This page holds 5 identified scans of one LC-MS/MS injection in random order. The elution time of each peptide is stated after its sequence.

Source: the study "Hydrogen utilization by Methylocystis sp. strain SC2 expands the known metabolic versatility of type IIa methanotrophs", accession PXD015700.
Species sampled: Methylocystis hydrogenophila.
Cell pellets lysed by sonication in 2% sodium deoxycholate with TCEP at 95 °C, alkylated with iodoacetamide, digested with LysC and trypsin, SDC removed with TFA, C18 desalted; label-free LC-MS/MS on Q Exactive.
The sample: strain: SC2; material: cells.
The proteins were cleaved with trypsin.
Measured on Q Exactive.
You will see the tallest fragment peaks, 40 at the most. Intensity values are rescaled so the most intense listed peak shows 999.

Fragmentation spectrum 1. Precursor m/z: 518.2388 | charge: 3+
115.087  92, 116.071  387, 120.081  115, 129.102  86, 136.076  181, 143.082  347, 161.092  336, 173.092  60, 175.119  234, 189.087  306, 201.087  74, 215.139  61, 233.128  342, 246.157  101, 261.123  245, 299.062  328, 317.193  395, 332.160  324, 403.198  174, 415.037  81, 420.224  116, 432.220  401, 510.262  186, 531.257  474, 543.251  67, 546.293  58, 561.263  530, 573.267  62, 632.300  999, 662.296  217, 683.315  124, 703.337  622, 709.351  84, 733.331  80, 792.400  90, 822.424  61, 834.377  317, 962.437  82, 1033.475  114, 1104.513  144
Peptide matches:
#1 STPYAAQMAAEDAAR, probability 99%
Peak identities: 115.087 -> int(AA-CO), 136.076 -> Y immonium, 143.082 -> int(AA), 161.092 -> a2, 173.092 -> int(AE-CO), 175.119 -> y1, 189.087 -> b2, 201.087 -> int(AE), 233.128 -> int(PY-CO), 246.157 -> y2, 261.123 -> int(PY), 317.193 -> y3, 332.160 -> int(PYA), 403.198 -> int(PYAA), 432.220 -> y4, 531.257 -> int(PYAAQ), 543.251 -> y5-H2O, 561.263 -> y5, 573.267 -> b6-H2O, 632.300 -> y6, 662.296 -> int(PYAAQM), 703.337 -> y7, 834.377 -> y8, 962.437 -> y9, 1033.475 -> y10, 1104.513 -> y11
Eluted at 46.6 min

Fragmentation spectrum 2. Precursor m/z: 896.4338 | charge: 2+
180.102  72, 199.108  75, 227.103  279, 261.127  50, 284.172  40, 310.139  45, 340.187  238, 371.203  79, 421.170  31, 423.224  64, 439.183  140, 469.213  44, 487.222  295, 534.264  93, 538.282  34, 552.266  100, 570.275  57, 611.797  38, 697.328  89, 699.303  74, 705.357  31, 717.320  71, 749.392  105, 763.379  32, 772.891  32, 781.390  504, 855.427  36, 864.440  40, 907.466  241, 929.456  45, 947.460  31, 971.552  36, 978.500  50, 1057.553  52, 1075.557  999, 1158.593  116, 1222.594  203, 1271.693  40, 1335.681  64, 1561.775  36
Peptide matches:
#1 ETPELM[Oxidation]PAPIYYSHK, probability 99%
Peak identities: 199.108 -> int(TP), 227.103 -> int(PE), 261.127 -> int(LM[Oxidation]), 284.172 -> y2, 310.139 -> b3-H2O, 340.187 -> int(PEL), 371.203 -> y3, 439.183 -> b4-H2O, 487.222 -> int(PELM[Oxidation]), 534.264 -> y4, 538.282 -> y9^2, 552.266 -> b5-H2O, 570.275 -> b5, 611.797 -> y10^2, 697.328 -> y5, 699.303 -> b6-H2O, 705.357 -> int(PAPIYY), 717.320 -> b6, 749.392 -> y13-CH4SO^2, 781.390 -> y13^2, 864.440 -> p-CH4SO^2, 907.466 -> y7, 978.500 -> y8, 1057.553 -> y9-H2O, 1075.557 -> y9, 1158.593 -> y10-CH4SO, 1222.594 -> y10, 1335.681 -> y11, 1561.775 -> y13
Eluted at 55.5 min

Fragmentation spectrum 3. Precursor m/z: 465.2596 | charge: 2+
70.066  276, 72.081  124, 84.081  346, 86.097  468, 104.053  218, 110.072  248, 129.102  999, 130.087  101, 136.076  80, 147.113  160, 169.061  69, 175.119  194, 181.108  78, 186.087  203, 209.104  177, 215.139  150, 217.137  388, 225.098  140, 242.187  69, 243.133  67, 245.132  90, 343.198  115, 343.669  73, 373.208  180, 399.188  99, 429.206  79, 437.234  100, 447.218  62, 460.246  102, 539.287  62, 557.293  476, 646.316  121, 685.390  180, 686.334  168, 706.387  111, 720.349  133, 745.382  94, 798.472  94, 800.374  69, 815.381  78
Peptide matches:
#1 MLKPSPEK, probability 99%
Peak identities: 70.066 -> P immonium, 84.081 -> K-NH3 immonium, 86.097 -> L/I immonium, 104.053 -> M immonium, 129.102 -> y1-H2O, 130.087 -> y1-NH3, 147.113 -> y1, 217.137 -> a2, 242.187 -> int(LK), 245.132 -> b2, 343.198 -> y6^2, 373.208 -> y3, 539.287 -> y5-H2O, 557.293 -> y5, 685.390 -> y6, 798.472 -> y7
Eluted at 15.9 min

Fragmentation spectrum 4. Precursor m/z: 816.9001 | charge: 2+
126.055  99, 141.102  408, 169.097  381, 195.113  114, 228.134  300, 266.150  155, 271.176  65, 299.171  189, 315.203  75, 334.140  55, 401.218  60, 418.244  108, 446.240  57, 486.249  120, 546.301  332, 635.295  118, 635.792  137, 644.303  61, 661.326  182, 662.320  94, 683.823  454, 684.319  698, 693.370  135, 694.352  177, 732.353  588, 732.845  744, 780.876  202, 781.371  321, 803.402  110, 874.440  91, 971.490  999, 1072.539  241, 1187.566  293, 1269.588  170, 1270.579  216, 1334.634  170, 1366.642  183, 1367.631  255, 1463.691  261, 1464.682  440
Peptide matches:
#1 AGVAFDTPAAADGAATAR, probability 99%
Peak identities: 228.134 -> b3, 271.176 -> a4, 299.171 -> b4, 334.140 -> int(AFD), 401.218 -> y4-NH3, 418.244 -> y4, 446.240 -> b5, 486.249 -> y11^2, 546.301 -> y6, 644.303 -> b7-H2O, 661.326 -> y7, 662.320 -> b7, 803.402 -> y9, 874.440 -> y10, 971.490 -> y11, 1072.539 -> y12, 1187.566 -> y13, 1334.634 -> y14
Likely interfering peptide: APPPPGGSYDGVQSFR, 2+, precursor 816.39. Ions: 169.097 -> b2, 266.150 -> b3, 693.370 -> y6, 1269.588 -> y12, 1366.642 -> y13, 1463.691 -> y14
Eluted at 49.6 min

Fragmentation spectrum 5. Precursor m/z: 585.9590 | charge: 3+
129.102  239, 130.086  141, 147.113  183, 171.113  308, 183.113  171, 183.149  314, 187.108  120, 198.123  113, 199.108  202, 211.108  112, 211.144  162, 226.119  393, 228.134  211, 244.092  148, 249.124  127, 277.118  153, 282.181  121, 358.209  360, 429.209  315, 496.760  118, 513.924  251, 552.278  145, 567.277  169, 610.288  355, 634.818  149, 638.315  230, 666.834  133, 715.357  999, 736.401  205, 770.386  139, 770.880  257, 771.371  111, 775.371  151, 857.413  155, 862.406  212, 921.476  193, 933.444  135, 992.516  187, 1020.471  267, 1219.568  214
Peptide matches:
#1 TPQPIAQSASHASGFEK, probability 99%
Peak identities: 129.102 -> y1-H2O, 130.086 -> y1-NH3, 147.113 -> y1, 171.113 -> a2, 183.149 -> int(PI-CO), 198.123 -> int(PQ-CO), 199.108 -> b2, 211.144 -> int(PI), 226.119 -> int(PQ), 249.124 -> int(FE-CO), 277.118 -> int(FE), 282.181 -> int(PIA), 552.278 -> y16^3, 567.277 -> y5, 610.288 -> y12^2, 638.315 -> y6, 666.834 -> y13^2, 715.357 -> y14^2, 736.401 -> b7, 770.386 -> y15-H2O^2, 770.880 -> y15-NH3^2, 775.371 -> y7, 862.406 -> y8, 933.444 -> y9, 1020.471 -> y10, 1219.568 -> y12
Eluted at 37.0 min